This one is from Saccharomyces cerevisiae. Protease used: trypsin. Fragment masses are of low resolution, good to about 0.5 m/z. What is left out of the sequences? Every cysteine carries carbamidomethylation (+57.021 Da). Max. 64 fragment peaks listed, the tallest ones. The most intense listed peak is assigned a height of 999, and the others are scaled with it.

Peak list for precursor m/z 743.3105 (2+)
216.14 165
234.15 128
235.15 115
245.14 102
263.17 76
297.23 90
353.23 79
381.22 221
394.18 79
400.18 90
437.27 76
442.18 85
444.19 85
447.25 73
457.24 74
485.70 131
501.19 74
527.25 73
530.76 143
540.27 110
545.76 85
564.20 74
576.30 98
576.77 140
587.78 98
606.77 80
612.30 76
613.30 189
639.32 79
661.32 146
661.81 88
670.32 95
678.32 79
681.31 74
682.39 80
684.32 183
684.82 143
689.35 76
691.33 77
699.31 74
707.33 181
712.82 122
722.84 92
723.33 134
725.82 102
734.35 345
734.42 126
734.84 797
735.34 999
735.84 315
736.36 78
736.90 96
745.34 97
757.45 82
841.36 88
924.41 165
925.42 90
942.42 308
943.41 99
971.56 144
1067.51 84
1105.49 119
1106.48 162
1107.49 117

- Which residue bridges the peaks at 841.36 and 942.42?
  Gap: 101.06 | Match: threonine (T) | Residue mass: 101.05

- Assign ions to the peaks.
  734.35  parent-H2O++
942.42  b9
381.22  y3
216.14  y2-H2O
924.41  b9-H2O
234.15  y2
1105.49  b10
943.41  b9 M+1
925.42  b9-H2O M+1
841.36  b8
639.32  b6
527.25  y4-NH3

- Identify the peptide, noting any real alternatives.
  SDLDAHSDTYFNT
Conf.: 99%